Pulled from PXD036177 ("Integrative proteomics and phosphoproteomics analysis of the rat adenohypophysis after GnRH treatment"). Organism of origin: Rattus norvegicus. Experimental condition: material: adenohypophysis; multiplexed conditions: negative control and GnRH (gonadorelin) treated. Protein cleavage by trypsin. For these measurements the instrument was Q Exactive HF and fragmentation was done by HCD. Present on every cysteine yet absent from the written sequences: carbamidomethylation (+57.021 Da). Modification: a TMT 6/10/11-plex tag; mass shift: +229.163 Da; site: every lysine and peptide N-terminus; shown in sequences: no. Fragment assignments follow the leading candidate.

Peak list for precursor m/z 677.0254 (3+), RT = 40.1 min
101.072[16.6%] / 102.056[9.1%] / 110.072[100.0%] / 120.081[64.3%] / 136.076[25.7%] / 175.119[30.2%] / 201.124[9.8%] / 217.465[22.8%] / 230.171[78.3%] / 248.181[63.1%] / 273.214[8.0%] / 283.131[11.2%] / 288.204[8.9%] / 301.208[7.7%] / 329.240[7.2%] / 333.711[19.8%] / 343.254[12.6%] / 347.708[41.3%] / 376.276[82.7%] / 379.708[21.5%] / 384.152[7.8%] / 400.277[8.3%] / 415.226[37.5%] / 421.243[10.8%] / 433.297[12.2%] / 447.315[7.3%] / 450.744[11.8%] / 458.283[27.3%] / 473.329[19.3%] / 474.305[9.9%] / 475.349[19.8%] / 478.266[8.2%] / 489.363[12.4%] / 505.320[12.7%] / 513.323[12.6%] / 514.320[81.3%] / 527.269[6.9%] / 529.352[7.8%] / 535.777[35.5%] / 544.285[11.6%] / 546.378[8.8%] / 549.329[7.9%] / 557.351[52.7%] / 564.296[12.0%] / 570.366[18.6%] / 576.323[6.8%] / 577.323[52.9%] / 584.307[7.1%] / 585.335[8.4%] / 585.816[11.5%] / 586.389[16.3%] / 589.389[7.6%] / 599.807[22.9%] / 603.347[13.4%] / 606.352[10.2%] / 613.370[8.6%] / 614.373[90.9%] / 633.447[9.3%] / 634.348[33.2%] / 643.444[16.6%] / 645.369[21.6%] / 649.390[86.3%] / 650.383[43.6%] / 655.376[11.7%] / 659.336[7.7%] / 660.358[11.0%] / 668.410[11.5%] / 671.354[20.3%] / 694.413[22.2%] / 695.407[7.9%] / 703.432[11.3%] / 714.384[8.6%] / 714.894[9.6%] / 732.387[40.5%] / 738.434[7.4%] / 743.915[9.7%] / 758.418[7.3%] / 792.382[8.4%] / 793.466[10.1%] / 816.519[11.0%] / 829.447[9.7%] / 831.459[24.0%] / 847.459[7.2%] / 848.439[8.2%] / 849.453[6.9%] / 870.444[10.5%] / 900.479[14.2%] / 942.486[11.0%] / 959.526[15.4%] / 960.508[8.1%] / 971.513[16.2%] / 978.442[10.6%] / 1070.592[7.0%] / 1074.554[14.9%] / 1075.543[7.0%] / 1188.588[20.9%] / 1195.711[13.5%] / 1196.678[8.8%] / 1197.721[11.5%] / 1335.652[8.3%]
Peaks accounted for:
mz,ion
175.119,y1
288.204,y2
474.305,y4
603.347,y5
732.387,y6
831.459,y7
959.526,y8
1074.554,y9
1188.588,y10
1335.652,y11
329.240,b1
458.283,b2
557.351,b3
694.413,b4
347.708,b4++
421.243,b5++
478.266,b6++
535.777,b7++
599.807,b8++
585.335,y5-H2O
714.384,y6-H2O
942.486,y8-NH3
527.269,b7-NH3++
529.352,a3
671.354,parent-NH3+++
101.072,Imm-Q
102.056,Imm-E
110.072,Imm-H
120.081,Imm-F
230.171,intact tag
Best candidate: VEVHFNDQVEEVSIR
Assignment confidence: 0.99
Alternatives: none
Modifications: only the fixed ones | Monoisotopic mass: 2028.0479 Da | Error: +3.2 ppm | Backbone bonds with an ion: 13 of 14 | Source protein: Tubulin-specific chaperone cofactor E-like protein (Tbcel, Q5PQJ7) | Location: 346-360 | Species: Rattus norvegicus | Measured neutral mass: 2028.054 Da | Stretches of unproven order: V12-S13